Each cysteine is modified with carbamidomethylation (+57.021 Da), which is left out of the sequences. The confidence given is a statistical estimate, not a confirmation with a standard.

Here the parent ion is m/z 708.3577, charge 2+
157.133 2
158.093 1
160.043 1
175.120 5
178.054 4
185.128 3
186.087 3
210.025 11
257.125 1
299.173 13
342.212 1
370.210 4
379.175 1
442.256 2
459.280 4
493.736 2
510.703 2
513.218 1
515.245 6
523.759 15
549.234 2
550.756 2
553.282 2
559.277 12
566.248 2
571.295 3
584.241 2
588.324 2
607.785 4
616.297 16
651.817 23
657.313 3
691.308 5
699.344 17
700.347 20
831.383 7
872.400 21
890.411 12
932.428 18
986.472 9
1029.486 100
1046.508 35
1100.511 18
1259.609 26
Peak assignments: {"175.120": "y1", "459.280": "y3", "588.324": "y4", "1046.508": "y8", "523.759": "y8++", "559.277": "y9++", "616.297": "y10++", "651.817": "y11++", "185.128": "b2", "299.173": "b3", "370.210": "b4", "158.093": "y1-NH3", "442.256": "y3-NH3", "571.295": "y4-NH3", "700.347": "y5-NH3", "831.383": "y6-NH3", "932.428": "y7-NH3", "1029.486": "y8-NH3", "515.245": "y8-NH3++", "1100.511": "y9-NH3", "607.785": "y10-NH3++", "157.133": "a2", "342.212": "a4", "186.087": "internal AN", "257.125": "internal ANA"}
Matches:
1. LANAPTMEEQRR: 99%
PTMs: none | Formula: C57H98N20O20S | Calculated monoisotopic mass: 1414.6987 Da | Matched intensity: 72% | Source protein: Betaine lipid synthase (BTA1, Q6DN05) | Location: 437-448

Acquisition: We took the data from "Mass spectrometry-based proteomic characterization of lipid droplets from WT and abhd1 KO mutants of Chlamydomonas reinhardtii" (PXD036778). Derived from Chlamydomonas reinhardtii. Sample conditions: material: isolated lipid droplets; treatment: nitrogen starvation; genotype: wild type. Digestion was done with trypsin. Acquisition was done on Q Exactive HF.